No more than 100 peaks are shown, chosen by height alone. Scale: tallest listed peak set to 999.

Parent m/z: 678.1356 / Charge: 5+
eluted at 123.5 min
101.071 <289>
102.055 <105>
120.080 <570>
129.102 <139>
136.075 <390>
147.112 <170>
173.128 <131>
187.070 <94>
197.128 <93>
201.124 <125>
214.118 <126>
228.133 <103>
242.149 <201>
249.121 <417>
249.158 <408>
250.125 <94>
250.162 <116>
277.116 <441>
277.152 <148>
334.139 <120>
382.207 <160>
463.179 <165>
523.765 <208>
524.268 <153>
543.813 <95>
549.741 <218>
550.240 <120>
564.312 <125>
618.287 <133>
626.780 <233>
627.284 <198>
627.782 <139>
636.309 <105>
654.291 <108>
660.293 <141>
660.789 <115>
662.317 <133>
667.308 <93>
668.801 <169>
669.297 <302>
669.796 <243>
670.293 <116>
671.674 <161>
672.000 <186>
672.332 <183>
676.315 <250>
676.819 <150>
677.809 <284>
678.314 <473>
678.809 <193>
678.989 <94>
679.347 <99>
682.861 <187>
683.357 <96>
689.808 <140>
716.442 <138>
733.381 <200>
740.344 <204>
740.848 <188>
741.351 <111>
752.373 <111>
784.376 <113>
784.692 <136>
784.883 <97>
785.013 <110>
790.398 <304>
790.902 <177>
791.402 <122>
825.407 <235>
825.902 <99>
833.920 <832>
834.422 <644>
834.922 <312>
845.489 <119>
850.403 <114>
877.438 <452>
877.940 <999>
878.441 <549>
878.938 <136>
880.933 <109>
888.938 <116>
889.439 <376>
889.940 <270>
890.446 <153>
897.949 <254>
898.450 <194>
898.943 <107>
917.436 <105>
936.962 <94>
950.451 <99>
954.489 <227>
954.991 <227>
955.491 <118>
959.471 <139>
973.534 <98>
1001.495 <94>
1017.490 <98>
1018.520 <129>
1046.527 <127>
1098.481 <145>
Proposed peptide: FEGEPATHTQPGVQLQSNTYDLQESNVRLK
Certainty: 0.99
Other possibilities: nothing close
PTMs: none; Calculated monoisotopic mass: 3385.6539 Da; Share of listed intensity explained: 57%; Protein match: Septin-6 (SEPTIN6, Q14141); Residues: 67-96; Precursor neutral mass: 3385.642 Da; Stretches of unproven order: F1-E2, P5-Q10, P11-G12, Y20-D21, S25-L29
Ions assigned:
- 101.071: imm. Q
- 102.055: imm. E
- 120.080: imm. F
- 129.102: y1-H2O
- 136.075: imm. Y
- 147.112: y1
- 187.070: int. EG
- 214.118: int. NV
- 228.133: int. VQ
- 242.149: int. QL
- 249.121: a2
- 250.125: a2 M+1
- 277.116: b2
- 334.139: b3
- 382.207: int. QPGV
- 463.179: b4
- 543.813: y9²⁺
- 549.741: b10²⁺
- 550.240: b10²⁺ M+1
- 626.780: b12²⁺
- 627.284: b12²⁺ M+1
- 627.782: b12²⁺ M+2
- 636.309: int. PATHTQ
- 667.308: b13-H2O²⁺
- 676.315: b13²⁺
- 676.819: b13²⁺ M+1
- 682.861: y11²⁺
- 683.357: y11²⁺ M+1
- 716.442: y6
- 733.381: y12²⁺
- 740.344: b14²⁺
- 740.848: b14²⁺ M+1
- 741.351: b14²⁺ M+2
- 790.398: y13²⁺
- 790.902: y13²⁺ M+1
- 791.402: y13²⁺ M+2
- 825.407: y14-NH3²⁺
- 825.902: y14-NH3²⁺ M+1
- 833.920: y14²⁺
- 834.422: y14²⁺ M+1
- 834.922: y14²⁺ M+2
- 845.489: y7
- 888.938: y15-H2O²⁺
- 889.439: y15-NH3²⁺
- 889.940: y15-NH3²⁺ M+1
- 890.446: y15-NH3²⁺ M+2
- 897.949: y15²⁺
- 898.450: y15²⁺ M+1
- 954.489: y16²⁺
- 954.991: y16²⁺ M+1
- 955.491: y16²⁺ M+2
- 973.534: y8
- 1018.520: y17²⁺
- 1098.481: b10

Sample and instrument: The material is from Homo sapiens. Experimental condition: material: colorectal tissue, microdissected cells (FFPE); clinical group: adenoma. Digested with trypsin. Fragmentation by HCD.